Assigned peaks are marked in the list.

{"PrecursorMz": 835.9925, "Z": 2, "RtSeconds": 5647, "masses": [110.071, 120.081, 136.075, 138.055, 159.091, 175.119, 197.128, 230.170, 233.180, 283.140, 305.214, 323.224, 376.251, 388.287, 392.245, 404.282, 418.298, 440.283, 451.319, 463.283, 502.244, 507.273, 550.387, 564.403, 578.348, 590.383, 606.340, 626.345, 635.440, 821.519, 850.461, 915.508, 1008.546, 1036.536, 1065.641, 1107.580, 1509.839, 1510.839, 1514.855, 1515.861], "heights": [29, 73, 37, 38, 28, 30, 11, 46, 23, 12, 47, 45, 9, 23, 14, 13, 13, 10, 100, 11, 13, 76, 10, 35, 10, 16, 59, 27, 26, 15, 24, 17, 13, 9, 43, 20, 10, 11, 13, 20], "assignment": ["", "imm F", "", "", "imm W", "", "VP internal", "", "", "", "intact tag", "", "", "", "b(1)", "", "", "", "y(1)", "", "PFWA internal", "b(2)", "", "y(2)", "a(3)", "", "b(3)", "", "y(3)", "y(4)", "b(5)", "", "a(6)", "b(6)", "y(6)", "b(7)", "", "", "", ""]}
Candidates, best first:
1) (+304.21)-SDVPFWAIK(+304.21)	99%
Theoretical neutral mass: 1669.9689 Da; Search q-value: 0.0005; Measured neutral mass: 1669.970 Da; Order taken from the database: P4-F5

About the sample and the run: Taxonomy: Homo sapiens. Proteins were subjected to digestion with trypsin. Mass spectrometer: Orbitrap Exploris 480. Fragmentation method: HCD.